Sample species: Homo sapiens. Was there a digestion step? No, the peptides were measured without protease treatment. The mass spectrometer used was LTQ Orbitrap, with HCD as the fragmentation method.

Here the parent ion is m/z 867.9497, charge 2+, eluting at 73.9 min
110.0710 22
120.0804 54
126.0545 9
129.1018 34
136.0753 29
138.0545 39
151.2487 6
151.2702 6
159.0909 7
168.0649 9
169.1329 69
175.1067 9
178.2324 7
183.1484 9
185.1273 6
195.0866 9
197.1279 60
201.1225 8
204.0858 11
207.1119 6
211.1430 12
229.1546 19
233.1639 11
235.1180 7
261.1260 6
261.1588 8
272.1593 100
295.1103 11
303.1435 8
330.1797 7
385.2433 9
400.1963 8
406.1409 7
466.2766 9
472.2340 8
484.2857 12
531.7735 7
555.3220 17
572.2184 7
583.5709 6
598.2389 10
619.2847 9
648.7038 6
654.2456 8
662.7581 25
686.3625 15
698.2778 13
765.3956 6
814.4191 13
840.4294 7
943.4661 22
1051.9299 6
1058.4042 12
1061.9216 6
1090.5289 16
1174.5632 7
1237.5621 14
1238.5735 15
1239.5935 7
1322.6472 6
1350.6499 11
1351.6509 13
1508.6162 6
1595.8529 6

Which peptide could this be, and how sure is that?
{"AGNKLAMQEFM[Oxidation]ILPVG": "near certain"}

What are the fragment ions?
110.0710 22 ?
120.0804 54 imm. F
126.0545 9 ?
129.1018 34 ?
136.0753 29 ?
138.0545 39 ?
151.2487 6 ?
151.2702 6 ?
159.0909 7 ?
168.0649 9 ?
169.1329 69 ?
175.1067 9 y2
178.2324 7 ?
183.1484 9 ?
185.1273 6 ?
195.0866 9 ?
197.1279 60 ?
201.1225 8 ?
204.0858 11 ?
207.1119 6 ?
211.1430 12 ?
229.1546 19 ?
233.1639 11 ?
235.1180 7 ?
261.1260 6 ?
261.1588 8 ?
272.1593 100 y3
295.1103 11 ?
303.1435 8 ?
330.1797 7 ?
385.2433 9 y4
400.1963 8 ?
406.1409 7 ?
466.2766 9 b5-H2O
472.2340 8 b9++
484.2857 12 b5
531.7735 7 ?
555.3220 17 b6
572.2184 7 ?
583.5709 6 ?
598.2389 10 ?
619.2847 9 b11++
648.7038 6 ?
654.2456 8 ?
662.7581 25 ?
686.3625 15 b7
698.2778 13 ?
765.3956 6 ?
814.4191 13 b8
840.4294 7 ?
943.4661 22 b9
1051.9299 6 ?
1058.4042 12 ?
1061.9216 6 ?
1090.5289 16 b10
1174.5632 7 ?
1237.5621 14 b11
1238.5735 15 b11 M+1
1239.5935 7 ?
1322.6472 6 a12
1350.6499 11 b12
1351.6509 13 b12 M+1
1508.6162 6 ?
1595.8529 6 b15-CH4SO

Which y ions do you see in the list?
y2, y3 and y4.